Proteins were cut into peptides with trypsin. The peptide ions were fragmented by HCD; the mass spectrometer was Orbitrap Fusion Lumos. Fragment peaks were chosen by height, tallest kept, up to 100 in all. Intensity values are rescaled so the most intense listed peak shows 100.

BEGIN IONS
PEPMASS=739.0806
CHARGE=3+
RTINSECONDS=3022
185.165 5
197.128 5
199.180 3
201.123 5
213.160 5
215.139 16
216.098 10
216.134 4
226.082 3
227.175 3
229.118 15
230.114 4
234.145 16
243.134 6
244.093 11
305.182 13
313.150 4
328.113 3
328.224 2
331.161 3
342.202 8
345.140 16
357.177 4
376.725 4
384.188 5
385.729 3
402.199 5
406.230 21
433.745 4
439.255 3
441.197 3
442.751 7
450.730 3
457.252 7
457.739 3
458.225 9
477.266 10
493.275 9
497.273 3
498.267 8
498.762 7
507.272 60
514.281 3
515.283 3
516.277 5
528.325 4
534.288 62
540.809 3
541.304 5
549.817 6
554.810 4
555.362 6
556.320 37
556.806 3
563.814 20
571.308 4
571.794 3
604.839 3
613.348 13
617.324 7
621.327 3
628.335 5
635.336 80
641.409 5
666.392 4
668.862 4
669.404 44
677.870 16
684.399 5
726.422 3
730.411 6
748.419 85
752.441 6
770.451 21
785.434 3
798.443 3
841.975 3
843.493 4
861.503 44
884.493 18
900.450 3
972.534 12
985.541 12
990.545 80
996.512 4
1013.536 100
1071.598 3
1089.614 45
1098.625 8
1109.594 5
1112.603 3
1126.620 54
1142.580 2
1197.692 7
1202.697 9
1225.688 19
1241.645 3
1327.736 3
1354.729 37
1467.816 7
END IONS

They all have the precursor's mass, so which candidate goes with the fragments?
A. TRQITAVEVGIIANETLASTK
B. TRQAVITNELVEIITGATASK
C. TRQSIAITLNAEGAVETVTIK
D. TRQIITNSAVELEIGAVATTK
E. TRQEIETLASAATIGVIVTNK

Answer: B

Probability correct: 0.99
Interpreted peaks:
185.165,VI-CO internal
197.128,IT-H2O internal
199.180,II-CO internal
201.123,VE-CO internal
213.160,VI internal
215.139,IT internal
216.098,TN internal
216.134,y2-H2O
226.082,NE-H2O internal
227.175,II internal
229.118,VE internal
230.114,TGA internal
234.145,y2
243.134,EL internal
244.093,NE internal
305.182,y3
328.224,IIT internal
331.161,TGAT internal
342.202,ELV internal
345.140,TNE internal
357.177,NEL internal
376.725,b7-H2O^2+
385.729,b7^2+
406.230,y4
433.745,b8-H2O^2+
442.751,b8^2+
457.252,b4
458.225,ITNE internal
477.266,y5
498.267,b9-H2O^2+
498.762,b9-NH3^2+
507.272,b9^2+
516.277,y6-H2O
528.325,a5
534.288,y6
554.810,b10-H2O^2+
556.320,b5
563.814,b10^2+
604.839,b11-NH3^2+
613.348,b11^2+
617.324,y7-H2O
635.336,y7
641.409,a6
668.862,b12-H2O^2+
669.404,b6
677.870,b12^2+
730.411,y8-H2O
748.419,y8
752.441,b7-H2O
770.451,b7
843.493,y9-H2O
861.503,y9
884.493,b8
972.534,y10-H2O
985.541,a9
990.545,y10
996.512,b9-NH3
1013.536,b9
1071.598,y11-H2O
1089.614,y11
1098.625,a10
1109.594,b10-NH3
1126.620,b10
1197.692,a11
1202.697,y12
1225.688,b11
1354.729,b12
1467.816,b13